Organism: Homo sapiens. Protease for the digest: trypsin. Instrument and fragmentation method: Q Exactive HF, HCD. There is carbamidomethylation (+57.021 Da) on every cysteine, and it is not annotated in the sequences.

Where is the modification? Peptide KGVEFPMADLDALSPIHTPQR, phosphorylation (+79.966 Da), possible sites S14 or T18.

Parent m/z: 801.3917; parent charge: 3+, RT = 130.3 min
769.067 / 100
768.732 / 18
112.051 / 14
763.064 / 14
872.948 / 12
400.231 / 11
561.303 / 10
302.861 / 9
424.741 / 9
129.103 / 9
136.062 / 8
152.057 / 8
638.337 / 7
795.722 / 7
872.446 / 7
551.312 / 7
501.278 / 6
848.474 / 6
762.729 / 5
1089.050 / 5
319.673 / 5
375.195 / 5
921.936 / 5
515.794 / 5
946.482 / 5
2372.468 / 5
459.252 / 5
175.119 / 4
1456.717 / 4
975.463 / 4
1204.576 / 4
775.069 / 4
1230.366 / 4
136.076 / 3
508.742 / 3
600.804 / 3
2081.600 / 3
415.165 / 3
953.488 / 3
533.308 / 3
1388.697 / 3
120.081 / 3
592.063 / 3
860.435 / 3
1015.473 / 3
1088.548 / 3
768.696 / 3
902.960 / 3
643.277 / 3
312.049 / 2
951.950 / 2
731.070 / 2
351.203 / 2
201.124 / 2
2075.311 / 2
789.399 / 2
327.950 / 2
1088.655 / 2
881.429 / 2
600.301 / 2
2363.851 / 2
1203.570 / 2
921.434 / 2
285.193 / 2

When tested against y(7)^2 at 424.741, y(4) at 501.278 and y(5) at 638.337, the placement at S14 holds and the placement at T18 does not. The site is S14: KGVEFPMADLDALS(ph)PIHTPQR.

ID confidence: 99%
Fragment assignments: 120.08 = imm. F | 175.12 = y(1) | 285.19 = b(3) | 319.67 = y(5)^2 | 400.23 = y(3) | 415.17 = int. PMAD | 424.74 = y(7)^2 | 459.25 = y(8)-H3PO4^2 | 501.28 = y(4) | 515.79 = y(9)-H3PO4^2 | 533.31 = a(5) | 551.31 = y(10)-H3PO4^2 | 561.30 = b(5) | 600.30 = y(10)^2 | 638.34 = y(5) | 643.28 = int. PMADLD | 768.73 = parent-H3PO4^3 | 789.40 = b(7) | 795.72 = parent-NH3^3 | 848.47 = y(7) | 860.44 = b(8) | 872.45 = y(16)-H3PO4^2 | 872.95 = y(16)-H3PO4^2+i | 921.43 = y(16)^2 | 975.46 = b(9) | 1015.47 = y(8) | 1088.55 = b(10) | 1203.57 = b(11) | 1456.72 = b(14)-H3PO4